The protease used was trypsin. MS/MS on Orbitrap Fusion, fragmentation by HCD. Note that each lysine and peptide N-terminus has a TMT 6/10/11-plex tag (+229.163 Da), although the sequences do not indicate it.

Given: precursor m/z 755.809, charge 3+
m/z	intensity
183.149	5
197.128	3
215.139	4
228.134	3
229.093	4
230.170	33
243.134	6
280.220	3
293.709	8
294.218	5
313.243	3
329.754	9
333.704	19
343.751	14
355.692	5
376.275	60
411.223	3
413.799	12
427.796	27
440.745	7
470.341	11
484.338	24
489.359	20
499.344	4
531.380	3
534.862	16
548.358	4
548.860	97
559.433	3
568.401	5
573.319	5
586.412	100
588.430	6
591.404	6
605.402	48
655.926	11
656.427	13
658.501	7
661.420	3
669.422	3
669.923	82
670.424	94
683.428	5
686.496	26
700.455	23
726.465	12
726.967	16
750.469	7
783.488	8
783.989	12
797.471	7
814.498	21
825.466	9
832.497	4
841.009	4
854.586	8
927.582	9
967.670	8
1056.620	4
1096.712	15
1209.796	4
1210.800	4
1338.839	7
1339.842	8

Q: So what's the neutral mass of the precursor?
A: 2264.405 Da; that is (m/z − 1.00728) times 3.

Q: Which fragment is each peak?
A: {"376.28": "y1", "489.36": "y2", "586.41": "y3", "293.71": "y3++", "700.46": "y4", "814.50": "y5", "927.58": "y6", "1056.62": "y7", "294.22": "b1++", "686.50": "b2", "343.75": "b2++", "854.59": "b4", "427.80": "b4++", "967.67": "b5", "484.34": "b5++", "1096.71": "b6", "548.86": "b6++", "1209.80": "b7", "605.40": "b7++", "1338.84": "b8", "669.92": "b8++", "726.47": "b9++", "783.49": "b10++", "568.40": "y3-H2O", "683.43": "y4-NH3", "797.47": "y5-NH3", "559.43": "a1", "658.50": "a2", "197.13": "int VP", "215.14": "int LE-CO", "228.13": "int LN", "229.09": "int NN", "243.13": "int LE", "411.22": "int PALE", "230.17": "tag ion", "670.42": "b8++ iso1", "726.97": "b9++ iso1", "783.99": "b10++ iso1", "1210.80": "b7 iso1", "1339.84": "b8 iso1"}

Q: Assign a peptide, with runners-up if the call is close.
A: KVPALELELNNPIK
Conf.: 99%
Next best: none in contention

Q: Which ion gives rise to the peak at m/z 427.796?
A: m/z 427.796 is assigned as b4++, that is, the first 4 residues (KVPA), charge 2+.